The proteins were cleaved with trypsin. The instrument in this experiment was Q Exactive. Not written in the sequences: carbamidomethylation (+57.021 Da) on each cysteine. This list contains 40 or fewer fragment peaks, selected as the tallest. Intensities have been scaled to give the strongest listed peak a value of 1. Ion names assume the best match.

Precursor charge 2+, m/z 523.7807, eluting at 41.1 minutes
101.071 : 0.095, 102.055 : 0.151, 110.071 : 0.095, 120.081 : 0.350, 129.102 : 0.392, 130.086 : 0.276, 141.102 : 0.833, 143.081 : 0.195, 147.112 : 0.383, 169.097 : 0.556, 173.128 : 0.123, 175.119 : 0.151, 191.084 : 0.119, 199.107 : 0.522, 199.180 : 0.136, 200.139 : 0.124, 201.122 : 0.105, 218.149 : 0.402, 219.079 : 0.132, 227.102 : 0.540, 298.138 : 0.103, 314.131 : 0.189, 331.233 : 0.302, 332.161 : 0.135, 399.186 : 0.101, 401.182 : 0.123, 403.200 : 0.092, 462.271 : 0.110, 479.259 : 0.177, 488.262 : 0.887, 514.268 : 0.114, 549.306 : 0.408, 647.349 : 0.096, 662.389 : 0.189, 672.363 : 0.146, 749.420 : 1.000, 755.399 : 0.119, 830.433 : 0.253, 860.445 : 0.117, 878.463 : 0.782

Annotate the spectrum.
ion	m/z
imm E	102.055
y1-H2O	129.102
y1-NH3	130.086
a2	141.102
y1	147.112
b2	169.097
internal SM-CO	191.084
internal PE-CO	199.107
y2-H2O	200.139
y2-NH3	201.122
y2	218.149
internal SM	219.079
internal PE	227.102
b3	298.138
internal PES	314.131
y3	331.233
internal ISM	332.161
internal SMLA	403.200
y4	462.271
y9-H2O 2+	479.259
y9 2+	488.262
y5	549.306
y6	662.389
y7	749.420
y8-H2O	860.445
y8	878.463

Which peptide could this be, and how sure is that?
{"APESISMLAK": "99%"}

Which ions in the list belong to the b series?
b2 and b3.

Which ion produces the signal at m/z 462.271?
m/z 462.271: y4, the last 4 residues (MLAK), charge 1+.

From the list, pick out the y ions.
y1, y2, y3, y4, y5, y6, y7, y8 and y9.

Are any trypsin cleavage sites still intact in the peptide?
No, none.